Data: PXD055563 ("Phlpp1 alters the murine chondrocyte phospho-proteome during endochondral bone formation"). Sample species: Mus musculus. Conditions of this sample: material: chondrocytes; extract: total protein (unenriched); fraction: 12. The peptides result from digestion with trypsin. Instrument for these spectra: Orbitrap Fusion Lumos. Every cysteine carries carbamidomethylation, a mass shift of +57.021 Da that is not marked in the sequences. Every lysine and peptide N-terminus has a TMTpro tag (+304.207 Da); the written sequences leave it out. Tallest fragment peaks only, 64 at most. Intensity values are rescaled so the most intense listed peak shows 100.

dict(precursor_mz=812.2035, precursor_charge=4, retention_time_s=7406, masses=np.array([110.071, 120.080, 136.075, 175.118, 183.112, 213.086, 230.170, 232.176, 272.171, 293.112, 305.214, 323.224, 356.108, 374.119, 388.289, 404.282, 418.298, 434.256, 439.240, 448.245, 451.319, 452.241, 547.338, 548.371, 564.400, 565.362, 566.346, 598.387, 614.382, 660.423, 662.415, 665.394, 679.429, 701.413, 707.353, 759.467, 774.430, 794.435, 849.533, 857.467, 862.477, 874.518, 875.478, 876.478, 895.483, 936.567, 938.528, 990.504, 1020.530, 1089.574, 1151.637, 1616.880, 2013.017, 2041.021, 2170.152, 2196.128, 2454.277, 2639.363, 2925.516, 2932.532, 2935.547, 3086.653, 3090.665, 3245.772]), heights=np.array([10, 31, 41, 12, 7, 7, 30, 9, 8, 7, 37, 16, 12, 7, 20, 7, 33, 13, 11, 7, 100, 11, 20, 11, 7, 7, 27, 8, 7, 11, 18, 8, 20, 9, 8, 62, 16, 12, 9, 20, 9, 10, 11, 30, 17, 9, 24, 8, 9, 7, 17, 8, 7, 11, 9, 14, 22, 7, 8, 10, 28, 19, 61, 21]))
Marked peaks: 451.319 (y1), 566.346 (y2), 679.429 (y3), 849.533 (y5), 936.567 (y6), 1616.880 (y12), 434.256 (b1), 547.338 (b2), 660.423 (b3), 874.518 (b5), 2454.277 (b16), 3245.772 (precursor), 120.080 (Imm-F), 136.075 (Imm-Y), 305.214 (cleaved tag)
Proposed sequence: ELLVDCYKPTEAFISGLLDK, carrying a sodium ion in place of a proton (+21.982 Da) at an undetermined site
Match confidence: strong, 90%
Neutral mass: 3244.785 Da